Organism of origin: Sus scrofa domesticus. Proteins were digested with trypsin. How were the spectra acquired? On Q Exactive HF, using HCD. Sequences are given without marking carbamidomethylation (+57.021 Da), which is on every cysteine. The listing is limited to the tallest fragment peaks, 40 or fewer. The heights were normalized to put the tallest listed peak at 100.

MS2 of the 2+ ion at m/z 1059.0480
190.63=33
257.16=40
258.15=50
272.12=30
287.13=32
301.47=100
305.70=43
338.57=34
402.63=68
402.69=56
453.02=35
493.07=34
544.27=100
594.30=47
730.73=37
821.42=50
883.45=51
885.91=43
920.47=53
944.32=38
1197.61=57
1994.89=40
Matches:
1. DGVADILHVLNSPLEGPDQK (fairly high, 90%)
Elemental formula: C92H149N25O32 | Theoretical neutral mass: 2116.0800 Da | Bonds covered: 5 of 19 | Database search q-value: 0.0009 | Order not fixed by the main ion series: D1-V3, A4-H8, L10-S12, P13-E15, G16-K20
What each peak is: 257.16 [y2-H2O] | 258.15 [y2-NH3] | 272.12 [b3] | 544.27 [y5] | 821.42 [b8] | 883.45 [y8] | 920.47 [b9] | 1197.61 [y11]